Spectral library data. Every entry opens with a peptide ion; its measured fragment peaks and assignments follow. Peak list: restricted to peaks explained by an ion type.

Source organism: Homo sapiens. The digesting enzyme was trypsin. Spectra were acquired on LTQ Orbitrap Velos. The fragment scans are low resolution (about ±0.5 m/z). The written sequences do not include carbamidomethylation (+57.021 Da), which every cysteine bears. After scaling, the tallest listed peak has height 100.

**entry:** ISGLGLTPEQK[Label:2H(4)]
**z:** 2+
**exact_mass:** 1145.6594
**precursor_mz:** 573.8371
mz|Abundance|Annotation
201.08|4|b2
240.08|7|b3-H2O
258.08|9|b3
343.19|19|a4
371.19|19|b4
372.12|6|b4 13C
428.23|11|b5
505.29|42|y4
541.33|23|b6
564.90|100|precursor-H2O 2+
606.32|47|y5
624.32|21|b7-H2O
642.32|16|b7
719.38|15|y6
776.40|63|y7
777.39|10|y7 13C
868.43|5|b9
889.49|5|y8
928.45|4|y9-H2O
946.46|18|y9
996.55|7|b10
1033.51|5|y10
Posterior probability: 99%

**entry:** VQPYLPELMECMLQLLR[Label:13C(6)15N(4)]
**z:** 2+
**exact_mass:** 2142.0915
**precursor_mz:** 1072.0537
mz|Abundance|Annotation
601.29|6|b5
602.28|1|b5 13C
771.76|3|y12 2+
828.57|3|y13 2+
943.43|3|y7
944.51|1|y7 13C
958.58|100|y15 2+
1053.61|2|b9-H2O
1203.47|3|y9
1204.47|2|y9 13C
1542.65|32|y12
1543.64|22|y12 13C
1604.63|1|b13
1605.57|1|b13 13C
1655.74|2|y13
1656.76|2|y13 13C
1732.68|3|b14
1733.69|1|b14 13C
1915.82|5|y15
1916.90|5|y15 13C
1958.78|2|b16
1959.80|3|b16 13C
Posterior probability: 99%

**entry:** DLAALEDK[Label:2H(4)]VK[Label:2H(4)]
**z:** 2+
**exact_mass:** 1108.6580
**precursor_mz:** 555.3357
mz|Abundance|Annotation
201.05|38|a2
229.04|28|b2
300.10|37|b3
370.33|7|y6 2+
371.13|24|b4
382.26|15|y3
441.35|80|y8 2+
484.24|18|b5
546.44|100|precursor-H2O 2+
608.34|9|y5-H2O
613.32|9|b6
626.34|38|y5
627.34|13|y5 13C
728.19|18|b7
739.39|53|y6
740.42|23|y6 13C
810.43|51|y7
811.43|20|y7 13C
860.35|5|b8
881.44|44|y8
882.42|23|y8 13C
959.41|20|b9
960.41|9|b9 13C
Posterior probability: 99%

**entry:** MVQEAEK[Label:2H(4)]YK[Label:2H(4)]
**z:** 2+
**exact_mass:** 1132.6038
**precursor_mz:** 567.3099
mz|Abundance|Annotation
203.10|8|a2
231.10|5|b2
314.18|5|y2
359.18|4|b3
443.50|31|y7-H2O 2+
446.32|7|y3
452.10|13|y7 2+
501.92|10|y8 2+
557.88|100|precursor-H2O 2+
646.39|11|y5
647.47|3|y5 13C
688.30|5|b6
757.40|3|y6-H2O
775.41|15|y6
776.45|7|y6 13C
885.44|4|y7-H2O
886.46|9|y7-NH3
887.44|3|y7-NH3 13C
903.47|21|y7
904.46|8|y7 13C
983.43|5|b8
1002.48|3|y8
Posterior probability: 99%

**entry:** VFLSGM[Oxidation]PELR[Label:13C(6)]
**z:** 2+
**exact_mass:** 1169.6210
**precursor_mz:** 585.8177
mz|Abundance|Annotation
219.08|21|a2
247.08|33|b2
360.18|18|b3
429.30|18|b4-H2O
462.67|68|y8 2+
520.31|50|y4
633.41|11|b6-H2O
651.29|27|b6
667.36|19|y5
724.36|51|y6
811.36|100|y7
877.38|13|b8
924.42|86|y8
Posterior probability: 99%